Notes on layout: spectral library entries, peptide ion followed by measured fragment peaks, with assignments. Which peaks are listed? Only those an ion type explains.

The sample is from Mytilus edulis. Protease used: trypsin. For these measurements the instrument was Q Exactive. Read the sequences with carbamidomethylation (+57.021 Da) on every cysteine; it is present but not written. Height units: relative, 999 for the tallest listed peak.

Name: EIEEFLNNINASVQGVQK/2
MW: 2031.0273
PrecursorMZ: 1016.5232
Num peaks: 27
147.112 68 y1
215.138 539 a2
225.123 78 b2-H2O
228.134 97 LN internal
241.081 142 EE-H2O internal
243.133 142 b2
257.160 88 y2-H2O
258.144 117 y2-NH3
259.091 413 EE internal
275.171 163 y2
354.166 193 b3-H2O
372.175 121 b3
374.237 109 y3
390.200 116 EFL internal
406.160 388 EEF internal
431.258 404 y4
483.208 171 b4-H2O
501.220 207 b4
519.242 167 IEEF internal
542.291 169 y5-NH3
559.314 325 y5
745.414 168 y7
816.459 373 y8
930.493 999 y9
1043.583 415 y10
1157.608 402 y11
1271.663 565 y12
Probability correct: 99%